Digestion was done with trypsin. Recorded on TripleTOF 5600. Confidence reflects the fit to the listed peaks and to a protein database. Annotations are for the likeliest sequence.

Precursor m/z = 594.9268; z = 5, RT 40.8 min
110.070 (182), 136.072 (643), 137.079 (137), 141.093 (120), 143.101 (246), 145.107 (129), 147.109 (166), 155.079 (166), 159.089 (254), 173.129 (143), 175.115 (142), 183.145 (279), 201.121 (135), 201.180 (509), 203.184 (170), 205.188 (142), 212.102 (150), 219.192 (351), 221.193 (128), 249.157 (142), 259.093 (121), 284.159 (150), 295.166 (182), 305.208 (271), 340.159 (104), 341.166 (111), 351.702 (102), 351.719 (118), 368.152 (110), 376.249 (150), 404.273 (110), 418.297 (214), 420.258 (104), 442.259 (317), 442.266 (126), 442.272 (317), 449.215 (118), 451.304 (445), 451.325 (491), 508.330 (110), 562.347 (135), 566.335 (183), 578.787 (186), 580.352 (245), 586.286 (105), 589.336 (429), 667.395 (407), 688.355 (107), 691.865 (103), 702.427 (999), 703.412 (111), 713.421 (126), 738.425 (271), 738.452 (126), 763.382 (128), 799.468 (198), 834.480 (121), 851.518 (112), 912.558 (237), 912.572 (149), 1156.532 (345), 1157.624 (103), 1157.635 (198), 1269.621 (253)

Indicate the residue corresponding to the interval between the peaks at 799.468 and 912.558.
Delta = 113.090; match: leucine or isoleucine (L/I) (residue mass 113.084).

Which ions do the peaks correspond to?
y1 +K(+304.21) (451.325), y2 +E (580.352), y3 +S (667.395), y4 +A (738.425), y5 +I (851.518), b1 +(+304.21)-H (442.272), b2 +F (589.336), b3 +L (702.427), b3 2+ (351.719), b4 +P (799.468), b5 +I (912.558), b7 +MN (1157.635), y2-H2O (562.347), y5-NH3 (834.480), b12-NH3 2+ (763.382), PGG internal (212.102), immonium H (110.070)

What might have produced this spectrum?
(+304.21)-HFLPIMNPGGSSISLTYIASEK(+304.21), probability 0.99

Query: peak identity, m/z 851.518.
You are looking at y5 at m/z 851.518, which corresponds to the last 5 residues (IASEK), charge 1+.